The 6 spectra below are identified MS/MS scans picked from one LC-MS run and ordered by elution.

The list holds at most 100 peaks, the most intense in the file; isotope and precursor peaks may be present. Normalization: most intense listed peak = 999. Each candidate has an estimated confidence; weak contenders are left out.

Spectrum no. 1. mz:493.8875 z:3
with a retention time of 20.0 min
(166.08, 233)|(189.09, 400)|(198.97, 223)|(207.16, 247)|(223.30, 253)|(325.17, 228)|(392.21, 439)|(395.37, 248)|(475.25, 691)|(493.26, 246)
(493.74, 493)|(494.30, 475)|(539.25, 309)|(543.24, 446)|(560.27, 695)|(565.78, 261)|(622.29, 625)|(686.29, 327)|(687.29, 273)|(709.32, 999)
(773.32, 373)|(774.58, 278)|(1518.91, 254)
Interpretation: KTSENFSM(ox)M(ox)SGTK
Chance of being right: 0.90
Observed mass: 1478.641 Da
Marked peaks:
y4	392.21
y5-CH4SO	475.25
y5	539.25
b5-NH3	543.24
b5	560.27
y6-CH4SO	622.29
y6	686.29
y7-CH4SO	709.32
y7	773.32

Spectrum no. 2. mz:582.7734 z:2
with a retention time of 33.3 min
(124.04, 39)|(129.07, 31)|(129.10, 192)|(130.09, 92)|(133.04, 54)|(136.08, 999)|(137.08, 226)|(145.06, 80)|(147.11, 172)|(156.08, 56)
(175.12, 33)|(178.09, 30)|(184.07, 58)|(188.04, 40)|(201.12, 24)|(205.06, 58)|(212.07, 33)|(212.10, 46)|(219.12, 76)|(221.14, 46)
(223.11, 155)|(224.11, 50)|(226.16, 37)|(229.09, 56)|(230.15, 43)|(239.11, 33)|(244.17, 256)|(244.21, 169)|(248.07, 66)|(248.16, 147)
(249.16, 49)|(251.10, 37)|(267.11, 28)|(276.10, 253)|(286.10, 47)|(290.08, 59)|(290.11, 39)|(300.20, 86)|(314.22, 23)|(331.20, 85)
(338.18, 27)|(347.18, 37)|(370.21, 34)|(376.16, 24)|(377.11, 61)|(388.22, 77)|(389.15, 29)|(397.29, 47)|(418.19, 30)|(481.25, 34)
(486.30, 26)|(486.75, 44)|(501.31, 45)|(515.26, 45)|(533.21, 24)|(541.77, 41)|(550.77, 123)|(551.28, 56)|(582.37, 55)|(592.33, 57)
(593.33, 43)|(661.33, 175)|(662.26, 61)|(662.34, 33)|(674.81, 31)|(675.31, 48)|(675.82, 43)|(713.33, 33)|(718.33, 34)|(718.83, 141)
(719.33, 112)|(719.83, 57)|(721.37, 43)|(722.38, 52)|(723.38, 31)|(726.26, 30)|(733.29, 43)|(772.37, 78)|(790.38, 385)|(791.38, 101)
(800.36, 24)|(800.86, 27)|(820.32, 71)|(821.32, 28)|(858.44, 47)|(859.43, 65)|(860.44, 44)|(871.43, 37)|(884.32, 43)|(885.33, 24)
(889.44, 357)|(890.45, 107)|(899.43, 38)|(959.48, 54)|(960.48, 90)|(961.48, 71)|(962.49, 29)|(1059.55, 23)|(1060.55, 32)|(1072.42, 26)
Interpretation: AGM(ox)VEC(cam)LGSPK
Chance of being right: 0.99
Observed mass: 1163.532 Da
Marked peaks:
b2	129.07
y1-H2O	129.10
y1-NH3	130.09
Imm-C(cam)	133.04
y1	147.11
b3-CH4SO	212.10
y2-H2O	226.16
y2	244.17
b3	276.10
y3	331.20
y4-H2O	370.21
y4	388.22
internal VEC(cam)	389.15
y5	501.31
parent-CH4SO^2+	550.77
parent-CH4SO^2+ iso1	551.28
y6	661.33
y6 iso1	662.34
b7-CH4SO	713.33
y7-H2O	772.37
y7	790.38
y7 iso1	791.38
y8-H2O	871.43
y8	889.44
y8 iso1	890.45

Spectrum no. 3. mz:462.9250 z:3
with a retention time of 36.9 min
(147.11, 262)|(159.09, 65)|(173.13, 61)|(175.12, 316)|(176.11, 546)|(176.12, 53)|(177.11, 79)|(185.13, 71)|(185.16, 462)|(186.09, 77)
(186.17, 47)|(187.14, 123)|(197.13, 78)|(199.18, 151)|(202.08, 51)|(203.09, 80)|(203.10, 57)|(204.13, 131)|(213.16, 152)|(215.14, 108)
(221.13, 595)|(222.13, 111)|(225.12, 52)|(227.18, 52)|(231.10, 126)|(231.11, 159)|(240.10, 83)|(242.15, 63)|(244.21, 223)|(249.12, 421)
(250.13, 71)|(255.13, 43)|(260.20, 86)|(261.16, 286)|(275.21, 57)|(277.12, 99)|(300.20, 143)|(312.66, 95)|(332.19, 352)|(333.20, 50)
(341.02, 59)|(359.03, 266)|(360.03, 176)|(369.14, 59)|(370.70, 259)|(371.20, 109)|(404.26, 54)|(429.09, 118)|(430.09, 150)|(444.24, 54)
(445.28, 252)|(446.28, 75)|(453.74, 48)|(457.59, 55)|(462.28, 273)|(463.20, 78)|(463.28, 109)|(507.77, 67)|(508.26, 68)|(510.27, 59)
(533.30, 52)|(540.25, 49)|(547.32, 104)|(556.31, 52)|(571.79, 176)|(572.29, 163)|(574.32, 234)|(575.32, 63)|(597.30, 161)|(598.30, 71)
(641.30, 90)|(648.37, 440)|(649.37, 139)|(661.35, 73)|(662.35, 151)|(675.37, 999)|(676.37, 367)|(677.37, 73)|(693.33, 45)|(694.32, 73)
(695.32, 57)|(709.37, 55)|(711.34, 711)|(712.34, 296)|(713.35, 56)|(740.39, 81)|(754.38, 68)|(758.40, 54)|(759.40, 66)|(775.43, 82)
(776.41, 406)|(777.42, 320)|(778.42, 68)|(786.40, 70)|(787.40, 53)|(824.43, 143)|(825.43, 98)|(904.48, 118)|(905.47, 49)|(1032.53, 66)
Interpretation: ILQQEIEETKR
Chance of being right: 0.90
Observed mass: 1385.753 Da
Marked peaks:
y1	175.12
y1 iso1	176.12
a2	199.18
b2	227.18
y3	404.26
y8-H2O^2+	507.77
y8-NH3^2+	508.26
y4	533.30
y9-H2O^2+	571.79
y9-H2O^2+ iso1	572.29
y5	662.35
y6-NH3	758.40
y6	775.43
y7	904.48
y7 iso1	905.47
y8	1032.53

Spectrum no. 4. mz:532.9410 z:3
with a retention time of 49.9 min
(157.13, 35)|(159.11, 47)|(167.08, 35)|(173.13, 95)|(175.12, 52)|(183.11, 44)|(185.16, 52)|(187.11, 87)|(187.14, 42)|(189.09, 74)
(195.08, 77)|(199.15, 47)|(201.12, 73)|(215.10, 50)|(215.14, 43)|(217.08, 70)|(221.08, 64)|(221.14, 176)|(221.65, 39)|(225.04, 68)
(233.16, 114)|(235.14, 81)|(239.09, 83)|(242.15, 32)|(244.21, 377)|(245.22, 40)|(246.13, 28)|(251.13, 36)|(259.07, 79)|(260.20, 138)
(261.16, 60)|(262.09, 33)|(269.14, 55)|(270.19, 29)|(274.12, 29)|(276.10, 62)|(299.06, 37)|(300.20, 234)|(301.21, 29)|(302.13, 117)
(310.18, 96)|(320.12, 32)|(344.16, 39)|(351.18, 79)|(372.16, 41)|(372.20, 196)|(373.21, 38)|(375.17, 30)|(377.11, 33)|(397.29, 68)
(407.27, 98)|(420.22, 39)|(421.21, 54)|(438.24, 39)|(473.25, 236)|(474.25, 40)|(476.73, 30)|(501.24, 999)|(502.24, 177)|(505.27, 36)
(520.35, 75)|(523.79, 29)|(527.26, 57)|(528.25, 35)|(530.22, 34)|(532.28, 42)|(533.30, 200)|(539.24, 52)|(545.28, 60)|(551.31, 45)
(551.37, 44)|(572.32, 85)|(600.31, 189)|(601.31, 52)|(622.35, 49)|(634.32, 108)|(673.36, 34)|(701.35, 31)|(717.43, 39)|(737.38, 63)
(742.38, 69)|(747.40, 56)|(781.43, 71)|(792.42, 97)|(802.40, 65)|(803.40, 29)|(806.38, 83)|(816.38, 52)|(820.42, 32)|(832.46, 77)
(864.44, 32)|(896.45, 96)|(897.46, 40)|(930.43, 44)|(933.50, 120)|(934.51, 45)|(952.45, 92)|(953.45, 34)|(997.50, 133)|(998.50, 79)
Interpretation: RTNEVTDNM(ox)LFIK
Chance of being right: 0.99
Observed mass: 1595.801 Da
Marked peaks:
b4^2+	251.13
y2	260.20
b6^2+	351.18
b3	372.20
b3 iso1	373.21
internal NM(ox)L	375.17
internal DNM(ox)	377.11
y3	407.27
a4	473.25
a4 iso1	474.25
b4	501.24
b4 iso1	502.24
y4	520.35
parent-NH3^3+	527.26
b9-H2O^2+	530.22
b9^2+	539.24
a5	572.32
b5	600.31
b5 iso1	601.31
a6	673.36
b6	701.35
y6-CH4SO	717.43
y6	781.43
b7	816.38
y7-CH4SO	832.46
y7	896.45
y7 iso1	897.46
b8	930.43
y8-CH4SO	933.50
y8-CH4SO iso1	934.51
y8	997.50
y8 iso1	998.50

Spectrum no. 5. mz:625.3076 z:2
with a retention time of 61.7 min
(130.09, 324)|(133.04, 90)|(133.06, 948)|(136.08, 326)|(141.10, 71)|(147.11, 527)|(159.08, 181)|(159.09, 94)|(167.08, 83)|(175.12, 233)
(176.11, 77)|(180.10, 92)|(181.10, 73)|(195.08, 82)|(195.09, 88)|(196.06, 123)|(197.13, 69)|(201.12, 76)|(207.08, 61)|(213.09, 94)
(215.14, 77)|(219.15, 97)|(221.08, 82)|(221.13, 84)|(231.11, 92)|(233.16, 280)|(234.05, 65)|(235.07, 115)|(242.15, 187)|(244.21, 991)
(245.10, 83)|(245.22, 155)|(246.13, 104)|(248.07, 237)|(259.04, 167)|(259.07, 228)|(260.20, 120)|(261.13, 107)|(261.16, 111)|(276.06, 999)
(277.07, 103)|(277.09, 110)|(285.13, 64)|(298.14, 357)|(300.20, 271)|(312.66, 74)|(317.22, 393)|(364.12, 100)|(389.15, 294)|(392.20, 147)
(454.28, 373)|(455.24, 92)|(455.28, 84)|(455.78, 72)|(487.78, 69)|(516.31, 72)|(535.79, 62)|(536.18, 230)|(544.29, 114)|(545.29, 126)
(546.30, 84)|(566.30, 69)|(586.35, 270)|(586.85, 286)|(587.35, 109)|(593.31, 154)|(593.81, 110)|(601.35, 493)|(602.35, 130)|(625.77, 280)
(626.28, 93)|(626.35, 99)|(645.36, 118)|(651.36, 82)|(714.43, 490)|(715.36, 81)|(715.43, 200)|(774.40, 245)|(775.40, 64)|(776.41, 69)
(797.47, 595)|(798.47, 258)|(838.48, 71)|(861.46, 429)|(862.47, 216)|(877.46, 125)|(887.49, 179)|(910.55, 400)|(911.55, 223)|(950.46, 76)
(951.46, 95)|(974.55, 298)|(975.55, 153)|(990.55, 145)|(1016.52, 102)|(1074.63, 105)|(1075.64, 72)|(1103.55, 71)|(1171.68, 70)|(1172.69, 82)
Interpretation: DC(cam)LM(ox)IFHGLK
Chance of being right: 0.99
Observed mass: 1248.601 Da
Marked peaks:
y1-NH3	130.09
Imm-C(cam)	133.04
y1	147.11
a2	248.07
y2	260.20
b2	276.06
b2 iso1	277.07
y3	317.22
b3	389.15
y4	454.28
internal IFHG	455.24
y4 iso1	455.28
y8-CH4SO^2+	455.78
y8^2+	487.78
b4	536.18
parent-CH4SO^2+	593.31
parent-CH4SO^2+ iso1	593.81
y5	601.35
y5 iso1	602.35
y6	714.43
y6 iso1	715.43
y7-CH4SO	797.47
y7-CH4SO iso1	798.47
y7	861.46
y7 iso1	862.47
y8-CH4SO	910.55
y8-CH4SO iso1	911.55
y8	974.55
y8 iso1	975.55

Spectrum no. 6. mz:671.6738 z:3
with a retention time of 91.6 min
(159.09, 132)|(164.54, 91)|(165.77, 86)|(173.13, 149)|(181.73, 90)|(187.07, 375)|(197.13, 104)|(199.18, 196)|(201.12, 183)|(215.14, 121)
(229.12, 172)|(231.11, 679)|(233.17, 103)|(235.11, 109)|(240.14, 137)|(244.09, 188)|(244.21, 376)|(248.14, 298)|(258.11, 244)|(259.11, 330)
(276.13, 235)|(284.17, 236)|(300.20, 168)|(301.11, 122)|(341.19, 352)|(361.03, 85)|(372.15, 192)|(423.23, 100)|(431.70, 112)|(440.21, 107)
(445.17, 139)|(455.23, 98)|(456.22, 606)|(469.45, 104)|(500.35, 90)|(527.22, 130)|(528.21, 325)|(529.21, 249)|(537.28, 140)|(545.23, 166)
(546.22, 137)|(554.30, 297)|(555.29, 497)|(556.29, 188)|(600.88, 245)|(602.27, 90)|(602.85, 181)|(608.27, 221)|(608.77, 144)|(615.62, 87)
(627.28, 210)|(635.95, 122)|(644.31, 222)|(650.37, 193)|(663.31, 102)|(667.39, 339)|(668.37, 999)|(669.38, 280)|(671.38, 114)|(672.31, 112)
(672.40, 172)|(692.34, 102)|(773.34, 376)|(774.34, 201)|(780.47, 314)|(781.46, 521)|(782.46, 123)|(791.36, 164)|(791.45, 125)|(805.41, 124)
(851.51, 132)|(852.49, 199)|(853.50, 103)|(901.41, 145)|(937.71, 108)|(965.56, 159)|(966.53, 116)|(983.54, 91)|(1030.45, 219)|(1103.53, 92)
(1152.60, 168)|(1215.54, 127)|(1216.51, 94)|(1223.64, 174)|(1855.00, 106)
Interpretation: QFEGTVEAGENAIIVNGHK
Chance of being right: 0.99
Observed mass: 2012.000 Da
Marked peaks:
a2	248.14
internal EAG	258.11
b2-NH3	259.11
b2	276.13
y2	284.17
internal GEN	301.11
y3	341.19
internal AGEN	372.15
b4-NH3	445.17
y4	455.23
y5-NH3	537.28
b5-H2O	545.23
b5-NH3	546.22
y5	554.30
b6-H2O	644.31
y6-NH3	650.37
y6	667.39
b7-H2O	773.34
b7-H2O iso1	774.34
y7	780.47
b7	791.36
y8	851.51
b9-H2O	901.41
y9	965.56
b10-H2O	1030.45
b12-H2O	1215.54
b12-NH3	1216.51

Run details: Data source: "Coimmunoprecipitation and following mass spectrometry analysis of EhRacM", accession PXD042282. This sample is of Entamoeba histolytica HM-1:IMSS origin. Conditions of this sample: strain: HM-1:IMSS; material: trophozoites; genotype: empty vector (pEhEx-HA mock); treatment: DSP crosslinking; medium: BIS medium; extract: anti-HA co-immunoprecipitation eluate. The peptides result from digestion with trypsin. For these measurements the instrument was Orbitrap Fusion Lumos.